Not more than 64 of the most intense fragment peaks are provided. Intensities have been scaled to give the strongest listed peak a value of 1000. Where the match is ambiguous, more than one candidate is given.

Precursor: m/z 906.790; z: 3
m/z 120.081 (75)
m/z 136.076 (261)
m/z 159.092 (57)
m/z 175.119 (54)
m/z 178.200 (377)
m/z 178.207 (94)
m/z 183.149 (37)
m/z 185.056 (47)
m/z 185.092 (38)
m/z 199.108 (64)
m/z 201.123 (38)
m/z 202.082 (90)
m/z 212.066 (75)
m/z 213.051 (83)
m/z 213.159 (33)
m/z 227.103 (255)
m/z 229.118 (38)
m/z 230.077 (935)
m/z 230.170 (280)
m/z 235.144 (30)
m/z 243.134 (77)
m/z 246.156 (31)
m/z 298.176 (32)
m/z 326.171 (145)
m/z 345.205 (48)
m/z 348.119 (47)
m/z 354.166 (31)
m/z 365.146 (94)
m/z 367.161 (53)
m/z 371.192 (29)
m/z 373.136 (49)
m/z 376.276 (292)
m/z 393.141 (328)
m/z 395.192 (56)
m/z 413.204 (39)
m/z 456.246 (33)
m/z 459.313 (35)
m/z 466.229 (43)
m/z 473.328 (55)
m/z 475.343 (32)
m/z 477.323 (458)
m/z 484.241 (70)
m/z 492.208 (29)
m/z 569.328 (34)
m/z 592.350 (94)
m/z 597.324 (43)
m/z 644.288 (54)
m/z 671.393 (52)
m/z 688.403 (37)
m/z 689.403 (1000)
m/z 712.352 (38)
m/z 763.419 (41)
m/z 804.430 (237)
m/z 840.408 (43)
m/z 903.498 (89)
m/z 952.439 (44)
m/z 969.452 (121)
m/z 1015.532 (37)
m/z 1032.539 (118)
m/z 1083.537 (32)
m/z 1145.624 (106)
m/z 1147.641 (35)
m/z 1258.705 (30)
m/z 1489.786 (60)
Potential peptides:
1) DNYVPEVSALDQEIIEVDPDTK(+229.16), very high, 99%
Monoisotopic mass: 2717.3486 Da | Matched intensity: 75% | Bond coverage: 12 of 21 | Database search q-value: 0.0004 | Protein: Small ribosomal subunit protein eS17 (Rps17, P63276) | Precursor neutral mass: 2717.348 Da
Annotation: 689.403 = y4, 230.077 = b2, 477.323 = y2, 393.141 = b3, 376.276 = y1, 230.170 = tag ion, 136.076 = imm(Y), 227.103 = int(PE), 804.430 = y5, 326.171 = int(VPE), 1032.539 = y7, 1145.624 = y8, 592.350 = y3, 365.146 = a3, 202.082 = a2, 903.498 = y6, 213.051 = b2-NH3, 243.134 = int(EI), 212.066 = b2-H2O, 484.241 = int(PEVSA), 199.108 = int(PE-CO), 671.393 = y4-H2O, 373.136 = int(DQE), 345.205 = y4++, 597.324 = int(PEVSAL), 413.204 = int(PEVS), 229.118 = int(EV), 201.123 = int(EV-CO), 459.313 = y2-H2O, 1258.705 = y9, 492.208 = b4, 371.192 = int(QEI)

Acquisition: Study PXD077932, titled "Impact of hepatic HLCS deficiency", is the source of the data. Species: Mus musculus. Sample conditions: run type: fraction series; material: liver; genotype: Hlcs floxed; time: 24 h fasted; tmt mix: eGFP-injected control and iCre-injected Hlcs liver knockout; fraction: 7. Proteins were cut into peptides with trypsin. Acquisition details: instrument Orbitrap Fusion Lumos, fragmentation HCD.